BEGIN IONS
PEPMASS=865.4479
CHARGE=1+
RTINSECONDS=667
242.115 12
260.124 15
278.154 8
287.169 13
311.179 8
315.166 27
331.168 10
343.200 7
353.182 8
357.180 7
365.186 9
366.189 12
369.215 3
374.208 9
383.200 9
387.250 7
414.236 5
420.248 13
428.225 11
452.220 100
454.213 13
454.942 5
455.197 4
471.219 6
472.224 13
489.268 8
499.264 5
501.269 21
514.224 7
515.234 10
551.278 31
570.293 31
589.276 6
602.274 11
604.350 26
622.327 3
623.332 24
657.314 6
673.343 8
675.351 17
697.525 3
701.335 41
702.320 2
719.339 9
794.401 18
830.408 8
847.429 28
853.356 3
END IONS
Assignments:
278.154 y2
287.169 a4
315.166 b4
343.200 int. TAAV
365.186 y3
414.236 b5
452.220 y4
501.269 b6
551.278 y5
570.293 b7-H2O
622.327 y6
675.351 y7-H2O
701.335 b8-H2O
719.339 b8
794.401 y8
847.429 precursor-H2O
Matches: {"ATAAVSSMK": "almost certain"}
Modified residues: none
Elemental formula: C35H64N10O13S
Intensity explained: 56%
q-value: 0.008
Protein: Gamma-adducin (ADD3, Q9UEY8)
Species: Homo sapiens
Neutral mass: 864.441 Da
Order not shown by the fragments: T2-A3

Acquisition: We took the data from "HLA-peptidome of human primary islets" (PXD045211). Sample species: Homo sapiens. Conditions of this sample: material: pancreatic islets; clinical group: non-diabetic donor; treatment: none (untreated); extract: HLA class I-bound peptides (W6/32 immunoprecipitation). No protease step here; the peptides were measured undigested. Recorded on timsTOF SCP.